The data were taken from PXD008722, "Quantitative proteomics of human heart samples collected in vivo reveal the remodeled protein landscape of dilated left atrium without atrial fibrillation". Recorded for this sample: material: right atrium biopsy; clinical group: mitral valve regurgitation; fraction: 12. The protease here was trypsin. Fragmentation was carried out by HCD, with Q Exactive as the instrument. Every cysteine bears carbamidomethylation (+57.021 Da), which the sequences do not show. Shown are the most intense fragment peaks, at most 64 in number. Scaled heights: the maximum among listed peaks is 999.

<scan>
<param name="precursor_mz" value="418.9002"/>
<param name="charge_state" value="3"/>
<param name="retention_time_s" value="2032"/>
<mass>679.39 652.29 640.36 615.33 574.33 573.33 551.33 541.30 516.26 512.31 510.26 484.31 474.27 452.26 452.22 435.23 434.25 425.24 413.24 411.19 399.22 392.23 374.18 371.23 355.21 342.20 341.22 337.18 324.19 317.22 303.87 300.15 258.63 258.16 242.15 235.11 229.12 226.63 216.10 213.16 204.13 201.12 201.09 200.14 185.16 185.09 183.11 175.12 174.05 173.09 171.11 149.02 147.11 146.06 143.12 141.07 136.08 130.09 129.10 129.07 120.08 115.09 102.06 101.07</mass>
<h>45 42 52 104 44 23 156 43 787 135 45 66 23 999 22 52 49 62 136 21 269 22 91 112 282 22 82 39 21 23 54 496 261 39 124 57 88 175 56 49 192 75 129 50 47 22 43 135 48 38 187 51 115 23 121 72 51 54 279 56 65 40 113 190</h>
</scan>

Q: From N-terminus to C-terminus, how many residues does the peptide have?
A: It contains 11 residues.

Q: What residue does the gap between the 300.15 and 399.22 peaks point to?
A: For a gap of 99.07, the match is valine (V), with residue mass 99.07.

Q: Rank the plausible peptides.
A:
#1 VAEVLQVPPM(+15.99)R [secure, 99%]

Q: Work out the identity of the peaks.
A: y1 = 175.12, y4 = 516.26, y4(2+) = 258.63, y5 = 615.33, b2 = 171.11, b3 = 300.15, b4 = 399.22, b5 = 512.31, b6 = 640.36, y2-CH4SO = 258.16, y3-CH4SO = 355.21, y4-CH4SO = 452.26, y4-CH4SO(2+) = 226.63, y5-CH4SO = 551.33, y6-CH4SO = 679.39, a2 = 143.12, a4 = 371.23, a5 = 484.31, int EVL-H2O = 324.19, int VLQ = 341.22, int EVL = 342.20, int AEVL = 413.24, imm(Q) = 101.07, imm(E) = 102.06